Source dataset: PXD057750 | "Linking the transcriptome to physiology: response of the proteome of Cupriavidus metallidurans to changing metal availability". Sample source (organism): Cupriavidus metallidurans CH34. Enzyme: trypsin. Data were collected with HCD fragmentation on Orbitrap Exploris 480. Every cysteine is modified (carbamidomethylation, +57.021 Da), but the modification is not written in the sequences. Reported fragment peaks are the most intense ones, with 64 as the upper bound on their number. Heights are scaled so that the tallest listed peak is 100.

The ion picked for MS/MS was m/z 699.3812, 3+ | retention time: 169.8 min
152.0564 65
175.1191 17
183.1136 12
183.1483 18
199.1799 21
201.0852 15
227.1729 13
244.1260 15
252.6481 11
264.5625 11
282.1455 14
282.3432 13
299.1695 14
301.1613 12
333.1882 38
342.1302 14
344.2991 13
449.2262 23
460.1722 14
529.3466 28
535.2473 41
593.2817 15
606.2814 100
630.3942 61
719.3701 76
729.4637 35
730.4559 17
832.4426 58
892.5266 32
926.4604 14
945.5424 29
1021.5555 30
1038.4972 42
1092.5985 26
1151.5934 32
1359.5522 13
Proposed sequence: LGQPEDLDGLLLLLASDASR (confidence 90%)
Mods: none
Molecular formula: C91H154N24O32
Theoretical neutral mass: 2095.1161 Da
Mass error: +2.7 ppm
Share of listed intensity explained: 47%
Bond coverage: 9 of 19
Taxon: Cupriavidus metallidurans
Measured neutral mass: 2095.122 Da
Stretches of unproven order: L1-Q3, P4-L10, S16-D17, A18-S19
Interpreted peaks: 175.1191 = y1, 282.1455 = b3-NH3, 299.1695 = b3, 333.1882 = y3, 342.1302 = PED internal, 535.2473 = y5, 606.2814 = y6, 719.3701 = y7, 832.4426 = y8, 945.5424 = y9, 1038.4972 = b10, 1151.5934 = b11
Probable co-eluting peptide: LDDAGMAAQMAEYVTAAVLR [z=3] - 529.3466 = y5, 630.3942 = y6, 729.4637 = y7, 892.5266 = y8, 1092.5985 = y10